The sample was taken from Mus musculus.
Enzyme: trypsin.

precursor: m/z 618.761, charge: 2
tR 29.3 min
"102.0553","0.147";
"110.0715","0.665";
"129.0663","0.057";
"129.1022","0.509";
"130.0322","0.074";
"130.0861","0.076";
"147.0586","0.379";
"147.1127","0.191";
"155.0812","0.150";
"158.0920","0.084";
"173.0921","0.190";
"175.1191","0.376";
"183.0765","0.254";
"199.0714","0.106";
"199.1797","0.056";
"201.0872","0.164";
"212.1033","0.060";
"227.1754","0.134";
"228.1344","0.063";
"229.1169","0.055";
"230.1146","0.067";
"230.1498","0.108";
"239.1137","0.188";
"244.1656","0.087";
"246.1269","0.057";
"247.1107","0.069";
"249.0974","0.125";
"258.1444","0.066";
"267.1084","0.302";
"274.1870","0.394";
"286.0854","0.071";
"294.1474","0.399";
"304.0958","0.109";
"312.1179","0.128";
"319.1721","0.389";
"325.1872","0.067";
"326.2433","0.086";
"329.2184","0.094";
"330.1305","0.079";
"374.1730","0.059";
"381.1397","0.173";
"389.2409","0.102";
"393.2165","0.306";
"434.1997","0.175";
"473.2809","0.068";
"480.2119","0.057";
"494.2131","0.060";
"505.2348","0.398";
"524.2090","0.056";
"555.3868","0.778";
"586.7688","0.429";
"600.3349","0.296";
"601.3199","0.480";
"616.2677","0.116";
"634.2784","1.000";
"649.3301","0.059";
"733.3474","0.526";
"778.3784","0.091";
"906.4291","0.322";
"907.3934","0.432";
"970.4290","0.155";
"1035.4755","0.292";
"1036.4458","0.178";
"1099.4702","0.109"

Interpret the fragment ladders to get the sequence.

Since the precursor at m/z 618.761 has charge 2+, its neutral mass is 1235.507 Da.

y ladder, starting at 19.018 for water plus a proton, read from the C-terminus:
y1 175.1191: +156.1013 = R
y3 319.1721: +144.0530 = tentatively G + S, order unknown
y4 434.1997: +115.0276 = D
y5 505.2348: +71.0351 = A
y6 634.2784: +129.0436 = E
y7 733.3474: +99.0690 = V
y? 907.3934: +174.0460 = a mass that would fit S + S
y? 1036.4458: +129.0524 = E
Remainder from the last y ion to MH+: 200.07 = tentatively A + E, order unknown

The b-ion series, read from the N-terminus, with a start of 1.007 (one proton):
b2 201.0872: +200.0799 = tentatively A + E, order unknown
b3 330.1305: +129.0433 = E

So far the sequence reads <gap 200.0799>E<gap 174.0460>VEAD<gap 144.0530>R, with masses in place of the unread parts.

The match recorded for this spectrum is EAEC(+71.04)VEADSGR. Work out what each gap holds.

EA accounts for the 200.0799 gap (calc. 200.080).
C(+71.04) accounts for the 174.0460 gap (calc. 174.046).
SG accounts for the 144.0530 gap (calc. 144.053).
Calculated mass 1235.509 Da; observed 1235.507 Da.

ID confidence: 90%
Interpreted peaks:
ion	m/z
y6	634.28
y7	733.35
y8	907.39
y5	505.23
y3	319.17
y1	175.12
b2-H2O	183.08
a2	173.09
y9	1036.45
y4	434.20
b2	201.09
a1	102.06
b3-H2O	312.12
y6-H2O	616.27
y1-NH3	158.09
b3	330.13